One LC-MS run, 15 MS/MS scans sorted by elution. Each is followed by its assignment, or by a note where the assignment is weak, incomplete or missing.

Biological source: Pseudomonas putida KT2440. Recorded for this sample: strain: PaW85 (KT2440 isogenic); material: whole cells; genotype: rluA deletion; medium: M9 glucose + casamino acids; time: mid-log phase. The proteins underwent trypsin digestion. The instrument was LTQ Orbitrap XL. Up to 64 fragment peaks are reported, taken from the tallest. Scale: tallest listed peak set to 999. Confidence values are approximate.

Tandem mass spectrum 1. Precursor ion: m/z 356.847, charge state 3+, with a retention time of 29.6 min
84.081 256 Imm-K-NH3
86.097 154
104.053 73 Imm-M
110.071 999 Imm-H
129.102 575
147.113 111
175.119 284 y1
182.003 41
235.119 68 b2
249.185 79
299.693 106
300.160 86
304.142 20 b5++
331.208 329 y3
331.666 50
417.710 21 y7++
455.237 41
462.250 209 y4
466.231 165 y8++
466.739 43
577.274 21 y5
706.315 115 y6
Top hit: HPKEDMGVR (99%)
PTMs: none; Molecular formula: C44H73N15O14S; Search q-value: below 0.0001; Source protein: Glutamine--tRNA ligase (glnS, Q88IU5); Protein positions: 383-391; Residues whose order the peaks leave open: G7-V8

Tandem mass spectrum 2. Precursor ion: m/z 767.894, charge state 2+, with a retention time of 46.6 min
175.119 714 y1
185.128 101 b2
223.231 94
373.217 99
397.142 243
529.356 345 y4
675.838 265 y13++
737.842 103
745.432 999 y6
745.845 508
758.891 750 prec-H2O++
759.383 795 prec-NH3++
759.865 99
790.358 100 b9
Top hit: LASTASSGDSEVRVR (90%)
PTMs: none; Molecular formula: C61H107N21O25; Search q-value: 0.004; Source protein: Lipoprotein (PP_1238, Q88NH1); Protein positions: 158-172; Residues whose order the peaks leave open: L1-A2, S3-D9, S10-E11, V12-V14

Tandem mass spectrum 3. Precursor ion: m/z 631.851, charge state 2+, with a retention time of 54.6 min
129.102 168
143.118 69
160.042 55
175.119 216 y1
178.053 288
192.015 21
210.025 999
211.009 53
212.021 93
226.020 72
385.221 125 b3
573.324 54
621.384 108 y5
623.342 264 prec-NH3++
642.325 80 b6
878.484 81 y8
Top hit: RLDAGEPHVIR (90%)
PTMs: none; Molecular formula: C54H91N19O16; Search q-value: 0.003; Source protein: Glutamate--tRNA ligase (gltX, Q88LF6); Protein positions: 145-155; Residues whose order the peaks leave open: R1-D3, A4-E6, P7-I10

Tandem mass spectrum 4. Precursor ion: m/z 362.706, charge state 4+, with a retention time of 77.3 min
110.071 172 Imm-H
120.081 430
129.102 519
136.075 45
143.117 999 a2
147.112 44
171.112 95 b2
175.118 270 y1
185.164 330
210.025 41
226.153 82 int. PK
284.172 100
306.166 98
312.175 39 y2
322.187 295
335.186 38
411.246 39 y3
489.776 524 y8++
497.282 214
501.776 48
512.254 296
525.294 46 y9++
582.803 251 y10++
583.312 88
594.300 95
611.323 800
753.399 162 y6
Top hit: IGIDAPKDVQVHR (99%)
PTMs: none; Molecular formula: C63H106N20O19; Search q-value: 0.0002; Source protein: Translational regulator CsrA (csrA, Q88G93); Protein positions: 32-44; Residues whose order the peaks leave open: I1-G2, P6-K7, D8-Q10

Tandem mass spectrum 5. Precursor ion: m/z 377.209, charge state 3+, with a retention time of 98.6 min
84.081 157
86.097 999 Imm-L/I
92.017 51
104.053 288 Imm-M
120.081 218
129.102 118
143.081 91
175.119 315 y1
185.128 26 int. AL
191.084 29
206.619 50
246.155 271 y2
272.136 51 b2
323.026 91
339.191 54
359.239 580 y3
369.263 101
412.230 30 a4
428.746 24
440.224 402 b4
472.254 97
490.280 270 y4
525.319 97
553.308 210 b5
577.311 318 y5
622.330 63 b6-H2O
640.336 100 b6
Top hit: DRPALSMIAR (99%)
PTMs: none; Molecular formula: C47H84N16O14S; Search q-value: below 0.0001; Source protein: Cysteine synthase (cysM, Q88MC0); Protein positions: 46-55; Residues whose order the peaks leave open: D1-R2, P3-A4

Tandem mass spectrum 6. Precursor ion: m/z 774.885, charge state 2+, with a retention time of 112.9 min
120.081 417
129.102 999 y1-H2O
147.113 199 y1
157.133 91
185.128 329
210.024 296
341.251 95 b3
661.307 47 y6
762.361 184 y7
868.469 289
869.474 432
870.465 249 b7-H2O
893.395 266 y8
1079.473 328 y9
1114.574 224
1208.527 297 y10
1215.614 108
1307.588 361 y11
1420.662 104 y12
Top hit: KLVEWMTGEEAQK (90%)
PTMs: none; Molecular formula: C68H109N17O22S; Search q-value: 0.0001; Source protein: Iron(III) iron ABC transporter, periplasmic iron-binding protein (fbpA, Q88CI5); Protein positions: 267-279; Residues whose order the peaks leave open: G8-Q12

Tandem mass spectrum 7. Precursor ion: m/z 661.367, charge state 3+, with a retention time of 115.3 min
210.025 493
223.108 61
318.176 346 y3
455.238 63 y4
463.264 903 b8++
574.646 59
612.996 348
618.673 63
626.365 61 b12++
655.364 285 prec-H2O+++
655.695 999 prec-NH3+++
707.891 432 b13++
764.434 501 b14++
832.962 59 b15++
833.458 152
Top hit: RLVRVEGDVVGAYLHGNK (90%)
PTMs: none; Molecular formula: C87H144N28O25; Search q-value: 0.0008; Source protein: Elongation factor Ts (tsf, Q88MH9); Protein positions: 134-151; Residues whose order the peaks leave open: R1-D8, V9-A12, G16-K18

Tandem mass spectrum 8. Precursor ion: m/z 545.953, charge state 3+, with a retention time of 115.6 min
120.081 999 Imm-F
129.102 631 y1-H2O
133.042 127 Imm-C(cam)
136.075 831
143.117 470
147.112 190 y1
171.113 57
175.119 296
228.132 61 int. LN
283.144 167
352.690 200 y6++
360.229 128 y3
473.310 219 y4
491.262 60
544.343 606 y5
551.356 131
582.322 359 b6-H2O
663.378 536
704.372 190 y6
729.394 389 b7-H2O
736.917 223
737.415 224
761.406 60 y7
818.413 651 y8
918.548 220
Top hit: ETGKLAFAGGC[Carbamidomethyl]ALNVK (90%)
PTMs: carbamidomethylation on C11; Molecular formula: C71H118N20O22S; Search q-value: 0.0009; Source protein: Carbamoyltransferase (PP_4944, Q88D83); Protein positions: 309-324; Residues whose order the peaks leave open: E1-A8, N14-V15

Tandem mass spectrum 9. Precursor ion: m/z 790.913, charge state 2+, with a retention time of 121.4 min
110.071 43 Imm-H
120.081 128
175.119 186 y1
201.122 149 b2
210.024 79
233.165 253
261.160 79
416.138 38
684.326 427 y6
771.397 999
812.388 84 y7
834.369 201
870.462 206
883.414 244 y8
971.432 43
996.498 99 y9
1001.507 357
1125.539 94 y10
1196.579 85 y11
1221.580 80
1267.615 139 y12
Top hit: SLIAAELAQPHGSMR (99%)
PTMs: none; Molecular formula: C67H113N21O21S; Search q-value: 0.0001; Source protein: HTH-type transcriptional regulatory protein TyrR (dctD-I, Q88R71); Protein positions: 416-430; Residues whose order the peaks leave open: S1-L2, P10-M14

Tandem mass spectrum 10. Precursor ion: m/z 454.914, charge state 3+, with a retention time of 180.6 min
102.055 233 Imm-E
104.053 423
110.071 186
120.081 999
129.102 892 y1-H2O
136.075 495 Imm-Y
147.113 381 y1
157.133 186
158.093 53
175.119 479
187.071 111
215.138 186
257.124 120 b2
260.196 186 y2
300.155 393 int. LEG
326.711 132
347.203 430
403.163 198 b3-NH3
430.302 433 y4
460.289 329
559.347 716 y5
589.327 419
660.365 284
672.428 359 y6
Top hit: QQYEAALEGLLK (99%)
PTMs: none; Molecular formula: C61H99N15O20; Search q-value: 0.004; Source protein: Thioredoxin (trx, Q88QI2); Protein positions: 236-247; Residues whose order the peaks leave open: Y3-A6, G9-L10
Further peaks fit a co-eluting peptide: ADALEAMAEITAR/3 at m/z 454.56, with 175.119 is y1, 187.071 is b2, 347.203 is y3, 460.289 is y4, 589.327 is y5, 660.365 is y6

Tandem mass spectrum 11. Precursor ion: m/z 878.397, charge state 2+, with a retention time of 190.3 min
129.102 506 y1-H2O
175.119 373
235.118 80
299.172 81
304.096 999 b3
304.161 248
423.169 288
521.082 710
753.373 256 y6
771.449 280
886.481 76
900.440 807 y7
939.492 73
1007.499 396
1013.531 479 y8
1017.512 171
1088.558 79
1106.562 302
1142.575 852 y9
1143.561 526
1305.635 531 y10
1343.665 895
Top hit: MGDFYEIFYEDAKK (90%)
PTMs: none; Molecular formula: C82H114N16O25S; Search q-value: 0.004; Source protein: DNA mismatch repair protein MutS (mutS, Q88ME7); Protein positions: 30-43; Residues whose order the peaks leave open: M1-D3, Y9-K14

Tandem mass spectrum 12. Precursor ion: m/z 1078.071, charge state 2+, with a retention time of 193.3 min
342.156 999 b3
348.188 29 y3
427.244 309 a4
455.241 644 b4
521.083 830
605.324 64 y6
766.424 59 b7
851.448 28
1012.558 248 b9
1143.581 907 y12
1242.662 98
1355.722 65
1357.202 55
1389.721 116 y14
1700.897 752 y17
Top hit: FGHLPTIFVPGGPMVSGISNK (45%); FGHLPTLFVPGGPMVSGISNK (45%)
The sequence fits with Ile and with Leu.

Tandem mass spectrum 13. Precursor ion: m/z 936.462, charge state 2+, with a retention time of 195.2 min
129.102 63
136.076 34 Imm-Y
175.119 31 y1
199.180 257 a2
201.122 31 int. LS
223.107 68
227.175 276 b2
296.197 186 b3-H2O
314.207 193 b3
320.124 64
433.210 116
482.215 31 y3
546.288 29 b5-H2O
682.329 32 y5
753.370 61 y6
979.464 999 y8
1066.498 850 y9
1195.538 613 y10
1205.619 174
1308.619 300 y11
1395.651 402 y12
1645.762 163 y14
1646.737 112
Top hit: LLSYSLESPEASLFC[Carbamidomethyl]R (99%)
PTMs: carbamidomethylation on C15; Molecular formula: C83H130N20O27S; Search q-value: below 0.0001; Source protein: UDP-N-acetylmuramoyl-L-alanyl-D-glutamate--2,6-diaminopimelate ligase (murE, Q88N81); Protein positions: 259-274; Residues whose order the peaks leave open: P9-E10, S12-L13, F14-C15

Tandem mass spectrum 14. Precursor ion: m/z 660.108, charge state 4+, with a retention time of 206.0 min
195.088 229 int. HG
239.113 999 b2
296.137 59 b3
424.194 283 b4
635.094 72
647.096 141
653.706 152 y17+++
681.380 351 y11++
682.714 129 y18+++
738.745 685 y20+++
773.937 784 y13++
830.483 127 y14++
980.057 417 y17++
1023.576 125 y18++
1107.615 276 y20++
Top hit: THGQPASPTTLGKELANVVYRLER (90%)
PTMs: none; Molecular formula: C115H189N35O36; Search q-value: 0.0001; Source protein: Adenylosuccinate lyase (purB, Q88FR7); Protein positions: 170-193; Residues whose order the peaks leave open: T1-H2, P5-A6, P8-T10, G12-K13, E14-R24

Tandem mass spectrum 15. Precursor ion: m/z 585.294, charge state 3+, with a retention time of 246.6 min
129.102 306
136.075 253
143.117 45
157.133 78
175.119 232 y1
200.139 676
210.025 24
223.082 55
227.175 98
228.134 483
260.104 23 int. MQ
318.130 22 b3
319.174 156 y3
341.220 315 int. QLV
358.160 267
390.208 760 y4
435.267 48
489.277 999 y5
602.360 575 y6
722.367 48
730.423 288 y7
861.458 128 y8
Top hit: TSELTVMMMQLVASGR (90%); TAELTVM[Oxidation]MMQLVASGR (10%)
More than one peptide fits the precursor and some of the fragments.
PTMs: none; Molecular formula: C72H128N20O24S3; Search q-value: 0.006; Residues whose order the peaks leave open: T1-E3, L4-M8, S14-G15